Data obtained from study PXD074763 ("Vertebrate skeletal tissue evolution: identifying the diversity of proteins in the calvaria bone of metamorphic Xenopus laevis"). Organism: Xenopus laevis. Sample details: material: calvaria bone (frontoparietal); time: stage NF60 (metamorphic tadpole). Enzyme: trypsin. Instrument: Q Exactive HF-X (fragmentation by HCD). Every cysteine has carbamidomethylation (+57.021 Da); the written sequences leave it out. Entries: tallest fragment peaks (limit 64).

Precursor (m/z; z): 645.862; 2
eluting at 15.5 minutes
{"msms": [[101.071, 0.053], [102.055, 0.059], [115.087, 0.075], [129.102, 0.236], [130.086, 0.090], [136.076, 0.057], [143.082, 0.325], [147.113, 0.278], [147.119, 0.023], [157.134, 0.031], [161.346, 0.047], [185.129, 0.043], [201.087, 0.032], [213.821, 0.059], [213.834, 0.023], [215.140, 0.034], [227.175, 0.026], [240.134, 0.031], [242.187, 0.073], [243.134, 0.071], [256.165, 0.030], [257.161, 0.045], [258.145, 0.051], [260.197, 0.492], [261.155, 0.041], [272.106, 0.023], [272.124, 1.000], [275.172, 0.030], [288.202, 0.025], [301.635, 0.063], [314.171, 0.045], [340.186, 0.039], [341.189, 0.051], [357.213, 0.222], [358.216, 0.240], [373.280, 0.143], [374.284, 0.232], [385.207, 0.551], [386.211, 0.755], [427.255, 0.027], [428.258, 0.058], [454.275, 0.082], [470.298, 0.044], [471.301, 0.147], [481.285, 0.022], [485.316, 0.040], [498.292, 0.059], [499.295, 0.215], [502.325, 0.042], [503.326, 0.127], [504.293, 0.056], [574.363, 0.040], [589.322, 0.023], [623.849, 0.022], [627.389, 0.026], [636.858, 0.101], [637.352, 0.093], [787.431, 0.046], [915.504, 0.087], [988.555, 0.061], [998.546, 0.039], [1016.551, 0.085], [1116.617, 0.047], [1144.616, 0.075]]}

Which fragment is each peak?
147.113 y1 +K; 275.172 y2 +Q; 787.431 y8; 589.322 y11^2 +AYR; 185.129 b2 +IA; 504.293 b4 +YR; 915.504 b9; 1016.551 b10 +T; 1144.616 b11 +Q; 129.102 y1-H2O; 130.086 y1-NH3; 257.161 y2-H2O; 258.145 y2-NH3; 998.546 b10-H2O; 157.134 a2; 988.555 a10; 1116.617 a11; 636.858 precursor-H2O^2; 637.352 precursor-NH3^2; 454.275 RPVT internal; 101.071 immonium Q; 136.076 immonium Y

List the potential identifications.
1. IAYRPVTGGTQK: 99%

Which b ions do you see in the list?
b2, b4, b9, b10 and b11.

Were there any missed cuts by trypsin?
No, none.

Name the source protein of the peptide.
Collagen alpha-1(XII) chain (col12a1.S, A0A8J1KTG3), residues 756 to 767; the same sequence is also encoded elsewhere (other genes: 1).